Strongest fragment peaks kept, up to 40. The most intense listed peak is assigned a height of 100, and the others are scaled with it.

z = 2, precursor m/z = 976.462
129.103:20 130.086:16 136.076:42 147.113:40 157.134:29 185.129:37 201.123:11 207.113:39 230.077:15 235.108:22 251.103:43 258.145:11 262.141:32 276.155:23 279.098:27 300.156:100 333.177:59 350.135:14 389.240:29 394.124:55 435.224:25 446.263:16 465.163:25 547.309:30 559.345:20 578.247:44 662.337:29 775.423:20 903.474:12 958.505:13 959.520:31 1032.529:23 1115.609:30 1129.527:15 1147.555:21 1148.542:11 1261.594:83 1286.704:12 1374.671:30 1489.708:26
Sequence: LADYDINDEQLDTIADK
P(correct): 0.99
Other candidates: -
PTMs: none | Formula: C83H130N20O34 | Explained intensity: 77% | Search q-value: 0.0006 | Species: Bacillus subtilis | Precursor neutral mass: 1950.909 Da
Peak annotations:
129.103 20 y1-H2O
130.086 16 y1-NH3
136.076 42 imm(Y)
147.113 40 y1
157.134 29 a2
185.129 37 b2
201.123 11 ?
207.113 39 ?
230.077 15 internal ND
235.108 22 ?
251.103 43 internal DY-CO
258.145 11 ?
262.141 32 y2
276.155 23 ?
279.098 27 internal DY
300.156 100 b3
333.177 59 y3
350.135 14 internal ADY
389.240 29 ?
394.124 55 internal DYD
435.224 25 ?
446.263 16 y4
465.163 25 internal ADYD
547.309 30 y5
559.345 20 ?
578.247 44 b5
662.337 29 y6
775.423 20 y7
903.474 12 y8
958.505 13 ?
959.520 31 ?
1032.529 23 y9
1115.609 30 ?
1129.527 15 y10-H2O
1147.555 21 y10
1148.542 11 ?
1261.594 83 y11
1286.704 12 ?
1374.671 30 y12
1489.708 26 y13

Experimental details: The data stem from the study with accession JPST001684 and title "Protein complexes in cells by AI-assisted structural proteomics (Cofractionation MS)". The specimen is from Bacillus subtilis subsp. subtilis str. 168. Sample details: strain: 168. Proteolytic enzyme: trypsin. The instrument used was Q Exactive.